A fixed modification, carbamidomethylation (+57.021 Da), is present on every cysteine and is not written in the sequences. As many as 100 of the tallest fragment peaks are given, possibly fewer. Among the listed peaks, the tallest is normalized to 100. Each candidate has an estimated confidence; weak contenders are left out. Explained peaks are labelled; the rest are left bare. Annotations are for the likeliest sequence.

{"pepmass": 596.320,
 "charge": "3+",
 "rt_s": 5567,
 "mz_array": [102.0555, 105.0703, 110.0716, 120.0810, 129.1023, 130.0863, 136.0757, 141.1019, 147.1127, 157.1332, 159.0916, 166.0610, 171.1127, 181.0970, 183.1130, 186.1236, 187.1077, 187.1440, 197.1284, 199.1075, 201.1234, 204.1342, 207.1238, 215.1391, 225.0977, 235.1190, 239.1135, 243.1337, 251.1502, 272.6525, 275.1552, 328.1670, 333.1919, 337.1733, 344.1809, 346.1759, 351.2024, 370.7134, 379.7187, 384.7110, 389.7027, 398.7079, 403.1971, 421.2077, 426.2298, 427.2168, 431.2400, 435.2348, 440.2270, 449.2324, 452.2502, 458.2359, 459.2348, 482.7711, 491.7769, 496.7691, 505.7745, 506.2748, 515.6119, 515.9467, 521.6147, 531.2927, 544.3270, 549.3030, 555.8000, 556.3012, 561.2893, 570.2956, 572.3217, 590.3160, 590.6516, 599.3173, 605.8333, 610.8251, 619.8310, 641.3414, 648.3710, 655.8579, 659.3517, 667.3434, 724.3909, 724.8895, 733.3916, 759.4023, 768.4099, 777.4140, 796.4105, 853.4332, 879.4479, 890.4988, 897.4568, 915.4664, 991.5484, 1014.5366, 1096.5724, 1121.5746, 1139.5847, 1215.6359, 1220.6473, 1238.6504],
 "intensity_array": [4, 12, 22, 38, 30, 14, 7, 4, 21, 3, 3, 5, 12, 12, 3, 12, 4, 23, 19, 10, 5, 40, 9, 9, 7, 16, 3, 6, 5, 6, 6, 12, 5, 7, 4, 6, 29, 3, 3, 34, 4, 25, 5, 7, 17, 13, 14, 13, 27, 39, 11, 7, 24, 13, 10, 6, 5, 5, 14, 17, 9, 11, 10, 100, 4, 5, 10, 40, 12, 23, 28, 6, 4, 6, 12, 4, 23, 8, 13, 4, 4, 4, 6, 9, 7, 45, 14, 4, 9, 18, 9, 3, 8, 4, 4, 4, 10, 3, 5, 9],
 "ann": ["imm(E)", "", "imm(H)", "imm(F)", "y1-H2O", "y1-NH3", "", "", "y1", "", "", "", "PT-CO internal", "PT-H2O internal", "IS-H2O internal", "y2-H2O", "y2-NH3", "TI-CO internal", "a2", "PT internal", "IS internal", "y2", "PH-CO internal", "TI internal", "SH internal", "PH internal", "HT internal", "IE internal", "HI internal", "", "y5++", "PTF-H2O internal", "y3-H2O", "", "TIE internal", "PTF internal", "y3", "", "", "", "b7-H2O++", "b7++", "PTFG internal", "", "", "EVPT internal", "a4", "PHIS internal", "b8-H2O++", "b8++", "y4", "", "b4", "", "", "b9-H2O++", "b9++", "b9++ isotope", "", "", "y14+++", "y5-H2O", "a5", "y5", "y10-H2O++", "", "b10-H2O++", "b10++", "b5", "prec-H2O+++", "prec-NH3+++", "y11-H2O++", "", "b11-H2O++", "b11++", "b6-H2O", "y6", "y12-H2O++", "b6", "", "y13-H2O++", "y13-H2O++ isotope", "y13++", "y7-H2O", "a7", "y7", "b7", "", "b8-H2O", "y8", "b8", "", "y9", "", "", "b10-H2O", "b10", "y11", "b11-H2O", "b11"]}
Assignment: [Gln->pyro-Glu]-QLPHISHTIEVPTFGK [near certain, 99%]
Chemical formula: C83H127N21O23 | Explained intensity: 84% | Bonds covered: 14 of 15 | From protein: Apolipoprotein B-100 (APOB, P04114) | Protein positions: 2742-2757 | Taxon: Homo sapiens | Measured neutral mass: 1785.938 Da | Residues whose order the peaks leave open: Q1-L2

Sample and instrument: In terms of species, the sample is from Homo sapiens. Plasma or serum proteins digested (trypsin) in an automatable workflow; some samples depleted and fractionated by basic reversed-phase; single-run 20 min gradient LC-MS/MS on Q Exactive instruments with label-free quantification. Sample details: extract: depleted plasma, basic reversed-phase peptide fraction; fraction: 4. Fragment ions were generated by HCD.